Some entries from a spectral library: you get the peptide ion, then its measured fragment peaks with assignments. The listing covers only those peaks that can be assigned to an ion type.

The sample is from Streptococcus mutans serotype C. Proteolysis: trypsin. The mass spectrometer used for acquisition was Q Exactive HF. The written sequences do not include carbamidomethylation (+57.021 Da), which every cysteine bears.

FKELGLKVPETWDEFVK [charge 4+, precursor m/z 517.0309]
• 147.113 = 33 y1
• 159.092 = 100 immonium W
• 246.181 = 20 y2
• 276.169 = 22 b2
• 328.149 = 11 int PET
• 392.144 = 26 int DEF
• 393.250 = 18 y3
• 403.688 = 14 y6-NH3++
• 405.212 = 13 b3
• 458.288 = 11 b8++
• 504.282 = 10 y4-H2O
• 522.292 = 22 y4
• 637.319 = 67 y5
• 688.406 = 13 b6
• 823.400 = 21 y6
Confidence: 0.99

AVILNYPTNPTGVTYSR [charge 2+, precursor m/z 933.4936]
• 143.118 = 3 a2
• 171.112 = 17 b2
• 227.176 = 3 int IL
• 228.135 = 4 int LN
• 284.197 = 24 b3
• 341.219 = 3 int ILN
• 391.196 = 2 int LNY
• 494.301 = 2 b5-NH3
• 526.263 = 7 y4
• 674.385 = 4 b6
• 880.454 = 27 y8
• 994.486 = 3 y9
• 1095.548 = 4 y10
• 1174.581 = 3 y11-H2O
• 1192.594 = 100 y11
• 1355.649 = 16 y12
• 1469.698 = 22 y13
Confidence: 0.99

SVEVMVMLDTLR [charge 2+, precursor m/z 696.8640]
• 102.055 = 9 immonium E
• 104.053 = 15 immonium M
• 159.112 = 100 a2
• 175.118 = 30 y1
• 187.107 = 80 b2
• 201.122 = 19 int VE-CO
• 203.121 = 14 int VM-CO
• 215.138 = 4 int TL
• 229.118 = 18 int VE
• 231.116 = 11 int VM
• 316.149 = 74 b3
• 360.157 = 13 int EVM
• 389.250 = 33 y3
• 397.206 = 8 b4-H2O
• 415.220 = 22 b4
• 487.250 = 4 y4-NH3
• 504.279 = 22 y4
• 528.247 = 10 b5-H2O
• 617.361 = 26 y5
• 748.401 = 75 y6
• 776.362 = 4 b7
• 847.468 = 73 y7
• 978.507 = 98 y8
• 1077.578 = 43 y9
• 1188.599 = 4 y10-H2O
• 1206.619 = 38 y10
Confidence: 0.99